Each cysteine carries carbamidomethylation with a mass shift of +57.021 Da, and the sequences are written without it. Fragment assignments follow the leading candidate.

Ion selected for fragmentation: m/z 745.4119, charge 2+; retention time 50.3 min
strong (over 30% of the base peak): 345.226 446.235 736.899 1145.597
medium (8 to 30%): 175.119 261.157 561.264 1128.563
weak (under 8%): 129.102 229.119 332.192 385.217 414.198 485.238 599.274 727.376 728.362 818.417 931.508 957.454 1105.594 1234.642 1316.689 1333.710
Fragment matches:
| m/z | ion |
|---|---|
| 175.119 | y1 |
| 229.119 | int. VE |
| 345.226 | y3 |
| 385.217 | b3 |
| 736.899 | precursor-NH3^2 |
| 818.417 | b7 |
| 931.508 | b8 |
| 1105.594 | y10 |
| 1128.563 | b10-NH3 |
| 1145.597 | b10 |
| 1234.642 | y11 |
| 1316.689 | y12-NH3 |
| 1333.710 | y12 |
Peptide: RVEYGNVIVDLGR - very high, 99%
Modified residues: none | Molecular formula: C65H108N20O20 | Precursor mass error: +2.9 ppm | Share of listed intensity explained: 74% | Stretches of unproven order: Y4-V7, V9-D10, L11-G12

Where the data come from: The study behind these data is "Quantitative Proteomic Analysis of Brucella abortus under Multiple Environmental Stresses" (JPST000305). Species: Brucella abortus. Proteolysis was carried out with trypsin. Instrument: Q Exactive.